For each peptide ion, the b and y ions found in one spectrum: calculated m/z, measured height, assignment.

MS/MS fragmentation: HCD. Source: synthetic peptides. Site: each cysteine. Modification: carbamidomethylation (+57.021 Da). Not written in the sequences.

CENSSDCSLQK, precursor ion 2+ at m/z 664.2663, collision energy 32
m/z 1038.452 intensidad 1.000 y9,
m/z 290.081 intensidad 0.660 b2,
m/z 924.409 intensidad 0.640 y8,
m/z 837.377 intensidad 0.560 y7,
m/z 404.123 intensidad 0.410 b3,
m/z 635.318 intensidad 0.390 y5,
m/z 750.345 intensidad 0.330 y6,
m/z 275.171 intensidad 0.280 y2,
m/z 147.113 intensidad 0.260 y1,
m/z 475.287 intensidad 0.210 y4,
m/z 388.255 intensidad 0.150 y3,
m/z 491.155 intensidad 0.090 b4,
m/z 1167.495 intensidad 0.090 y10,
m/z 693.214 intensidad 0.030 b6

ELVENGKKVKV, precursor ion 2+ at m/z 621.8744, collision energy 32
m/z 243.134 intensidad 1.000 b2,
m/z 901.547 intensidad 0.720 y8,
m/z 563.335 intensidad 0.620 b10++,
m/z 500.811 intensidad 0.590 y9++,
m/z 1000.615 intensidad 0.570 y9,
m/z 772.504 intensidad 0.380 y7,
m/z 246.181 intensidad 0.350 y2,
m/z 997.568 intensidad 0.260 b9,
m/z 451.277 intensidad 0.240 y8++,
m/z 473.345 intensidad 0.160 y4

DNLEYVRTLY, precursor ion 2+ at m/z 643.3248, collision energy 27
m/z 230.077 intensidad 1.000 b2,
m/z 814.446 intensidad 0.850 y6,
m/z 943.488 intensidad 0.720 y7,
m/z 651.382 intensidad 0.370 y5,
m/z 552.314 intensidad 0.320 y4,
m/z 343.161 intensidad 0.310 b3,
m/z 182.081 intensidad 0.240 y1,
m/z 1056.572 intensidad 0.200 y8,
m/z 472.204 intensidad 0.160 b4,
m/z 991.484 intensidad 0.150 b8,
m/z 1104.568 intensidad 0.150 b9,
m/z 496.246 intensidad 0.070 b8++,
m/z 890.437 intensidad 0.060 b7,
m/z 295.165 intensidad 0.050 y2,
m/z 635.267 intensidad 0.050 b5,
m/z 445.722 intensidad 0.040 b7++,
m/z 528.790 intensidad 0.040 y8++,
m/z 396.213 intensidad 0.020 y3,
m/z 552.788 intensidad 0.020 b9++

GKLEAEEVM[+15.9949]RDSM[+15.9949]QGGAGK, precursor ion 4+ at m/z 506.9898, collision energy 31
m/z 389.214 intensidad 1.000 y5,
m/z 585.255 intensidad 0.714 y11++,
m/z 186.124 intensidad 0.657 b2,
m/z 628.330 intensidad 0.571 b6,
m/z 204.134 intensidad 0.514 y2,
m/z 499.287 intensidad 0.486 b5,
m/z 757.373 intensidad 0.486 b7,
m/z 147.113 intensidad 0.457 y1,
m/z 517.273 intensidad 0.428 y6,
m/z 332.193 intensidad 0.371 y4,
m/z 681.322 intensidad 0.371 b12++,
m/z 428.250 intensidad 0.314 b4,
m/z 634.790 intensidad 0.286 y12++,
m/z 275.171 intensidad 0.229 y3,
m/z 699.311 intensidad 0.229 y13++,
m/z 754.840 intensidad 0.171 b13++,
m/z 299.208 intensidad 0.143 b3,
m/z 637.806 intensidad 0.143 b11++,
m/z 511.738 intensidad 0.114 y10++,
m/z 580.292 intensidad 0.114 b10++,
m/z 379.190 intensidad 0.086 b7++,
m/z 799.351 intensidad 0.086 y15++,
m/z 195.111 intensidad 0.057 y5++,
m/z 314.669 intensidad 0.057 b6++,
m/z 423.529 intensidad 0.057 y12+++,
m/z 576.251 intensidad 0.057 y16+++,
m/z 664.308 intensidad 0.057 y7,
m/z 763.832 intensidad 0.057 y14++,
m/z 866.367 intensidad 0.057 y9

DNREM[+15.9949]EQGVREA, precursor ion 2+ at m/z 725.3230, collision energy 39
m/z 667.810 intensidad 1.000 y11++,
m/z 659.347 intensidad 0.684 y6,
m/z 531.289 intensidad 0.526 y5,
m/z 788.390 intensidad 0.421 y7,
m/z 375.199 intensidad 0.263 y3,
m/z 386.178 intensidad 0.263 b3,
m/z 230.077 intensidad 0.211 b2,
m/z 515.221 intensidad 0.158 b4,
m/z 976.379 intensidad 0.158 b8,
m/z 474.267 intensidad 0.105 y4,
m/z 616.278 intensidad 0.105 b10++,
m/z 791.299 intensidad 0.105 b6,
m/z 935.425 intensidad 0.105 y8,
m/z 680.799 intensidad 0.053 b11++,
m/z 1064.468 intensidad 0.053 y9

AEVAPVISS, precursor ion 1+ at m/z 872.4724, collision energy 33
m/z 300.155 intensidad 1.000 b3,
m/z 502.287 intensidad 1.000 y5,
m/z 201.087 intensidad 0.560 b2,
m/z 371.193 intensidad 0.400 b4,
m/z 306.166 intensidad 0.330 y3,
m/z 468.245 intensidad 0.270 b5,
m/z 567.314 intensidad 0.260 b6,
m/z 573.324 intensidad 0.150 y6,
m/z 680.398 intensidad 0.080 b7,
m/z 193.082 intensidad 0.060 y2,
m/z 405.234 intensidad 0.040 y4

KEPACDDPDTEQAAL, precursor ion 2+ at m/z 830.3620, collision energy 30
m/z 729.296 intensidad 1.000 b13++,
m/z 693.778 intensidad 0.680 b12++,
m/z 1258.489 intensidad 0.660 b11,
m/z 816.319 intensidad 0.610 b7,
m/z 1129.447 intensidad 0.590 b10,
m/z 1028.399 intensidad 0.390 b9,
m/z 629.748 intensidad 0.380 b11++,
m/z 565.227 intensidad 0.310 b10++,
m/z 203.139 intensidad 0.270 y2,
m/z 426.235 intensidad 0.220 b4,
m/z 764.815 intensidad 0.220 b14++,
m/z 701.292 intensidad 0.190 b6,
m/z 1386.548 intensidad 0.190 b12,
m/z 132.102 intensidad 0.180 y1,
m/z 258.145 intensidad 0.170 b2,
m/z 586.265 intensidad 0.160 b5,
m/z 844.405 intensidad 0.110 y8,
m/z 1457.585 intensidad 0.100 b13,
m/z 402.235 intensidad 0.080 y4

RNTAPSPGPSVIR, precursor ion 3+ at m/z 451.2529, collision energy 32
m/z 443.236 intensidad 1.000 b4,
m/z 628.378 intensidad 0.860 y6,
m/z 627.321 intensidad 0.710 b6,
m/z 571.356 intensidad 0.680 y5,
m/z 725.430 intensidad 0.550 y7,
m/z 363.219 intensidad 0.430 y7++,
m/z 286.182 intensidad 0.420 y5++,
m/z 372.199 intensidad 0.270 b3,
m/z 474.303 intensidad 0.270 y4,
m/z 175.119 intensidad 0.160 y1,
m/z 222.122 intensidad 0.090 b4++,
m/z 781.395 intensidad 0.090 b8,
m/z 387.271 intensidad 0.080 y3,
m/z 812.462 intensidad 0.080 y8,
m/z 288.203 intensidad 0.050 y2,
m/z 271.151 intensidad 0.040 b2,
m/z 270.648 intensidad 0.030 b5++,
m/z 909.515 intensidad 0.030 y9,
m/z 314.164 intensidad 0.020 b6++,
m/z 540.289 intensidad 0.020 b5,
m/z 391.201 intensidad 0.010 b8++